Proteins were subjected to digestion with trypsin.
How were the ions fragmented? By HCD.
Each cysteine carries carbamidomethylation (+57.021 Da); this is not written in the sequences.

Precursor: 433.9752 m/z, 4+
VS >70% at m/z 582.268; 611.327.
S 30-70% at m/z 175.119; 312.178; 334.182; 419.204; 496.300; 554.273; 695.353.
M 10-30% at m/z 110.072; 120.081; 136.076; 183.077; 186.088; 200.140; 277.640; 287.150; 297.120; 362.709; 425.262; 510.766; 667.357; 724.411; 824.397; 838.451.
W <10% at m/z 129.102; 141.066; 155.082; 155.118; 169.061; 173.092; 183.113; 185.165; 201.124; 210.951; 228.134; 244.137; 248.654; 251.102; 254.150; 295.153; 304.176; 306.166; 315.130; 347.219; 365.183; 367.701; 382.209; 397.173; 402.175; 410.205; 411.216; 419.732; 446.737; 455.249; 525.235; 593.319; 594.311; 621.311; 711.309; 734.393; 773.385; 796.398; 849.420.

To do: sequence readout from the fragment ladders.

In neutral form, the 4+ precursor at m/z 433.9752 has a mass of 1731.872 Da.

y series, C-terminal residue first, counted from water plus a proton (19.018):
y1 175.119: +156.101 = R
y2 312.178: +137.059 = H
y3 425.262: +113.084 = L/I
y4 496.300: +71.038 = A
y5 611.327: +115.027 = D
y6 724.411: +113.084 = L/I
y7 838.451: +114.040 = N
Taking the last y ion from MH+ leaves 894.43 = residues not identified by this step

The b series goes from the N-terminus, and its starting value is a proton (1.007):
b2 304.176: +303.169 = a gap that fits F + R (order open)
b3 419.204: +115.028 = D
b4 582.268: +163.064 = Y
b5 695.353: +113.085 = L/I
b6 824.397: +129.044 = E

From b 824.397, y 838.451 and the neutral mass: 71.04 = A

Sequence with mass gaps: [303.169 Da]DYLEANLDALHR. I and L are not distinguished.

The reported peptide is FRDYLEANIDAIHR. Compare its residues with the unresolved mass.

Gap 303.169 -> FR (303.170)
Total: 1731.869 Da calculated, 1731.872 Da from the precursor.

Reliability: almost certain, 99%
Ions assigned:
H immonium: 110.072
F immonium: 120.081
Y immonium: 136.076
y1: 175.119
int. AN: 186.088
int. NI-CO: 200.140
int. NI: 228.134
y4^2: 248.654
b2-NH3: 287.150
y2-NH3: 295.153
int. EAN-H2O: 297.120
b2: 304.176
y5^2: 306.166
y2: 312.178
int. EAN: 315.130
y6^2: 362.709
b3-NH3: 402.175
y7-NH3^2: 411.216
b3: 419.204
y7^2: 419.732
y3: 425.262
y8-NH3^2: 446.737
y8^2: 455.249
y4: 496.300
y9-H2O^2: 510.766
a4: 554.273
b4: 582.268
y5-H2O: 593.319
y5: 611.327
a5: 667.357
b5: 695.353
y6: 724.411
a6: 796.398
b6: 824.397
y7: 838.451